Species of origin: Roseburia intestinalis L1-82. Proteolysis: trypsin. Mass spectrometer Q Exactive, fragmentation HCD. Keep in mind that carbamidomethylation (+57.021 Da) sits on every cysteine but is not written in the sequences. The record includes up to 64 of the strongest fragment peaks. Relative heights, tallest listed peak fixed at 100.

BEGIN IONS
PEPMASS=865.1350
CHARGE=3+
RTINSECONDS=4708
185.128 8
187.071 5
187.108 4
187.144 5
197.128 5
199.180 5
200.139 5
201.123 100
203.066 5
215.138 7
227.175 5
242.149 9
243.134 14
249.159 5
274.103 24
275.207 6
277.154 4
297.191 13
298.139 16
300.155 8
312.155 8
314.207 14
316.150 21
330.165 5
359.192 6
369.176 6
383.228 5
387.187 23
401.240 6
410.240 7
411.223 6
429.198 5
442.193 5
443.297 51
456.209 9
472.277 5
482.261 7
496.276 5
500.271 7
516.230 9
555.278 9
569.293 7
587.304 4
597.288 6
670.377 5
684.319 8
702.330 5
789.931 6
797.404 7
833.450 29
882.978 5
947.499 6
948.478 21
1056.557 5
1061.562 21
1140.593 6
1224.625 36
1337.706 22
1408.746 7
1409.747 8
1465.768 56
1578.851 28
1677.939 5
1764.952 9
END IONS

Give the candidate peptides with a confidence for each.
SILSDALESVIGAIYLDGGFEPAKK
How sure: 99%

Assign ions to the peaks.
m/z 185.128: internal-AL
m/z 187.071: internal-DA
m/z 187.108: internal-SV
m/z 199.180: internal-IL-CO
m/z 200.139: internal-AK
m/z 201.123: b2
m/z 203.066: internal-SD
m/z 215.138: internal-LE-CO
m/z 227.175: internal-IL
m/z 242.149: internal-IGA
m/z 243.134: internal-LE
m/z 249.159: internal-IY-CO
m/z 274.103: internal-SDA
m/z 275.207: y2
m/z 277.154: internal-IY
m/z 297.191: internal-PAK
m/z 298.139: internal-EPA
m/z 300.155: internal-DAL
m/z 312.155: internal-LES-H2O
m/z 314.207: b3
m/z 316.150: internal-LSD
m/z 330.165: internal-LES
m/z 383.228: b4-H2O
m/z 387.187: internal-LSDA
m/z 401.240: b4
m/z 429.198: internal-DALE
m/z 443.297: y4
m/z 569.293: b6-H2O
m/z 587.304: b6
m/z 789.931: y15(2+)
m/z 833.450: y8
m/z 882.978: y17(2+)
m/z 947.499: y18(2+)
m/z 948.478: y9
m/z 1061.562: y10
m/z 1140.593: y22(2+)
m/z 1224.625: y11
m/z 1337.706: y12
m/z 1408.746: y13
m/z 1409.747: y13 iso1
m/z 1465.768: y14
m/z 1578.851: y15
m/z 1764.952: y17